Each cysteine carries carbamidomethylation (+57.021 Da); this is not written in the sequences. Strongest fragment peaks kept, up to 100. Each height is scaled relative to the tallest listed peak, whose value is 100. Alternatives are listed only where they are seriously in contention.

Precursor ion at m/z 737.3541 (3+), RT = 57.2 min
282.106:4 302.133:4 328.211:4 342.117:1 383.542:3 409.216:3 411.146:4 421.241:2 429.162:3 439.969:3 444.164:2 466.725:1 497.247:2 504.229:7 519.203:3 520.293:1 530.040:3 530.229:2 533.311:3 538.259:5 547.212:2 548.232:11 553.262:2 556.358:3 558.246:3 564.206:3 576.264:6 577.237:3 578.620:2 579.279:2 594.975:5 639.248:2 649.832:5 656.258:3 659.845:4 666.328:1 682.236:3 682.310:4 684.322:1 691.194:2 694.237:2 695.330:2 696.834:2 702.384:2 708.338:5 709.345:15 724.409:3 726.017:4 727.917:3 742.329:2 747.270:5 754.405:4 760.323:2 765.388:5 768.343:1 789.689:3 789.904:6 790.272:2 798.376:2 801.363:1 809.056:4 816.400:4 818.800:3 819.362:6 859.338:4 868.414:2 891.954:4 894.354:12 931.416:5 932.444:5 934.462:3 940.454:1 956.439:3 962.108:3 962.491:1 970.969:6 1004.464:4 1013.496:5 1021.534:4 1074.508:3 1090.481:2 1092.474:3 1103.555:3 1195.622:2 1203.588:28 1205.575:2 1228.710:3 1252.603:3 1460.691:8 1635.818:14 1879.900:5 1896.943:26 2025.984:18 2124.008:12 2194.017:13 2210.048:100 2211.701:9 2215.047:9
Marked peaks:
409.216: y3 +FDK
553.262: y5 +GS
682.310: y6 +E
819.362: y7 +H
932.444: y8 +I
466.725: y8++
1203.588: y11 +TAV
1896.943: y17
2025.984: y18 +E
1013.496: y18++
708.338: y19+++ +P
429.162: b4
894.354: b8
801.363: y7-H2O
649.832: y12-H2O++
1879.900: y17-NH3
940.454: y17-NH3++
1004.464: y18-H2O++
411.146: b4-H2O
1090.481: b10-H2O
2210.048: precursor
Best hit: SPEDFGNFITAVIHEGSFDK
Assignment confidence: very high, 99%
Runners-up: none found
Mods: none | Molecular formula: C100H144N24O33 | Intensity explained: 45% | Backbone bonds with an ion: 11 of 19 | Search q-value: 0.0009 | Neutral mass: 2209.040 Da | Specificity: one end was not made by the enzyme | Order not shown by the fragments: F5-F8, T10-V12, G16-S17, F18-K20

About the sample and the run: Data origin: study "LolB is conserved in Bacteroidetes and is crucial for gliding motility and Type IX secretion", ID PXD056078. The material is from Flavobacterium johnsoniae. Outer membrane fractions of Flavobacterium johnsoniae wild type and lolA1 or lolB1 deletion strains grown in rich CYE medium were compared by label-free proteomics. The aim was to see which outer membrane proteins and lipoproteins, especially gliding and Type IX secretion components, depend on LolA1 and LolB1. enzyme=trypsin. Data were collected on timsTOF Pro.